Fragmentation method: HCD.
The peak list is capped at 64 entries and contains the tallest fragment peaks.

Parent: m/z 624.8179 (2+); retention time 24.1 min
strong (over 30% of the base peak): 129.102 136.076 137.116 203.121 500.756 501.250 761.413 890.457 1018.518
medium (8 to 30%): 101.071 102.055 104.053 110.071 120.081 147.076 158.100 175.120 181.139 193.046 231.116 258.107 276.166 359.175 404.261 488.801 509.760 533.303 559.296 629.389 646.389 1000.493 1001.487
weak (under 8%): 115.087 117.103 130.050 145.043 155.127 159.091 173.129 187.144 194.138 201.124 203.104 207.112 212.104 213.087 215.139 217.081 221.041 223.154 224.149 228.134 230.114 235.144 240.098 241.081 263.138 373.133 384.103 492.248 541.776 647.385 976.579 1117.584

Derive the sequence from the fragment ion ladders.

The neutral mass of the precursor (m/z 624.8179, 2+) is 1247.621 Da.

y ladder from the C-terminus, baseline water + proton = 19.018:
y1 175.120: +156.102 = R
y2 276.166: +101.046 = T
y3 404.261: +128.095 = K
y4 533.303: +129.042 = E
y5 646.389: +113.086 = L/I
y6 761.413: +115.024 = D
y7 890.457: +129.044 = E
y8 1018.518: +128.061 = Q
y9 1117.584: +99.066 = V
Between the last y ion and the whole peptide (MH+): 131.04 = M

Take a proton (1.007) as the start and read the b series from the N-terminus:
b2 231.116: +230.109 = a gap (could be E + T, or M + V, in either order)
b3 359.175: +128.059 = Q

So the match is MVQEDLEKTR, and its mass works out to 1247.618 Da. Telling L from I takes more than these masses.

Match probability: 0.99
Peak assignments: 175.120 is y1 | 276.166 is y2 | 404.261 is y3 | 533.303 is y4 | 646.389 is y5 | 761.413 is y6 | 890.457 is y7 | 1018.518 is y8 | 509.760 is y8++ | 1117.584 is y9 | 559.296 is y9++ | 231.116 is b2 | 359.175 is b3 | 1001.487 is y8-NH3 | 500.756 is y8-H2O++ | 501.250 is y8-NH3++ | 203.121 is a2 | 228.134 is int. VQ | 230.114 is int. QE-CO | 240.098 is int. QE-H2O | 258.107 is int. QE | 373.133 is int. QED | 101.071 is Imm-Q | 102.055 is Imm-E | 104.053 is Imm-M